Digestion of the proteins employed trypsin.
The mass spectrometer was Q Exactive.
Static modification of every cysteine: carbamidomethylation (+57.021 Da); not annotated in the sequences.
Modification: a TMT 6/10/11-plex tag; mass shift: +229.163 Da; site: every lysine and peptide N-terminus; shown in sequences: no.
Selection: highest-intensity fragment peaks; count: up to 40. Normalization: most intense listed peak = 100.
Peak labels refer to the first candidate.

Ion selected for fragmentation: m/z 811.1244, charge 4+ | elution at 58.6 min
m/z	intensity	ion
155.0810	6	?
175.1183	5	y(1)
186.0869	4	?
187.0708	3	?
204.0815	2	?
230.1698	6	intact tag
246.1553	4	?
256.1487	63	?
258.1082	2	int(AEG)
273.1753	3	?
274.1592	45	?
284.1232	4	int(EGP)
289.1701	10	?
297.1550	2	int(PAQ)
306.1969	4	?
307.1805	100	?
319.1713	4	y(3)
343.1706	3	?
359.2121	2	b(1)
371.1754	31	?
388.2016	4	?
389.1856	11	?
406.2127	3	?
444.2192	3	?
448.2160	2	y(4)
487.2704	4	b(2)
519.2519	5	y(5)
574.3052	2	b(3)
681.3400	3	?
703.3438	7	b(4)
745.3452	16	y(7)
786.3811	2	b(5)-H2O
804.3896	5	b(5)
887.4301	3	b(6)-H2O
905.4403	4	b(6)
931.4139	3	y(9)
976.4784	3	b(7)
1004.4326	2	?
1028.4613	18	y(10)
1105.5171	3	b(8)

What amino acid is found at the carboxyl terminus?
R = arginine.

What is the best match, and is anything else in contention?
EQSETTAEGGQGQAQEGPAQPGEPEAEGSR
Match confidence: 0.99
Alternative assignments: nothing close

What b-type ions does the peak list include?
b1, b2, b3, b4, b5, b6, b7 and b8.

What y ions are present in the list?
y1, y3, y4, y5, y7, y9 and y10.

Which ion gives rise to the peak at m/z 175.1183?
The peak at m/z 175.1183 is y(1): the last residue (R), charge 1+.

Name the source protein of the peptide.
Ras and Rab interactor 1 (RIN1, Q13671), residues 750 to 779.